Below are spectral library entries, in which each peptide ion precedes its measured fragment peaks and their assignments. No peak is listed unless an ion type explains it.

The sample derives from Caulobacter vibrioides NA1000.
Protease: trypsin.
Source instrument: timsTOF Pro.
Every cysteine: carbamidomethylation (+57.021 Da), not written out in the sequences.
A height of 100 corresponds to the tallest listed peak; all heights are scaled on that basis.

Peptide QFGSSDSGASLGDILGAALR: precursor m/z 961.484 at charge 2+
248.138 1 a2
288.200 2 y2
359.239 2 y3
420.187 1 b4
430.276 3 y4
487.295 8 y5
489.205 1 b5-H2O
507.223 1 b5
600.380 4 y6
691.258 3 b7-H2O
709.278 2 b7
749.276 1 b8-NH3
828.493 3 y8
837.338 2 b9
885.518 5 y9
952.482 7 precursor-H2O²⁺
952.987 12 precursor-H2O²⁺ 13C
1037.441 2 b11
1085.645 3 y11
1213.686 1 y13
1300.721 2 y14
1646.845 7 y18
1921.962 100 precursor
Confidence: 0.99

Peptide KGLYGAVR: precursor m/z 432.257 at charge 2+
257.159 2 y2-NH3
271.210 2 a3
402.244 34 y4
462.265 2 b4
565.307 54 y5
590.327 7 b6
678.394 14 y6
718.393 2 y7-NH3
735.414 100 y7
Confidence: 0.99

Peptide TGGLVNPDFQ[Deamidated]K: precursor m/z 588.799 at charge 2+
216.101 11 b3
329.183 20 b4
400.255 8 a5
410.245 7 b5-H2O
428.248 13 b5
474.197 8 internal NPDF
489.200 7 internal PDFQ[Deamidated]
500.750 9 y9-H2O²⁺
514.302 12 a6
520.232 4 y4-H2O
525.267 7 b6-NH3
538.251 8 y4
542.293 5 b6
635.303 87 y5
731.332 5 y6-H2O
732.314 27 y6-NH3
749.350 100 y6
848.413 90 y7
1018.526 14 y9
1030.493 4 b10
1075.541 24 y10
Confidence: 0.95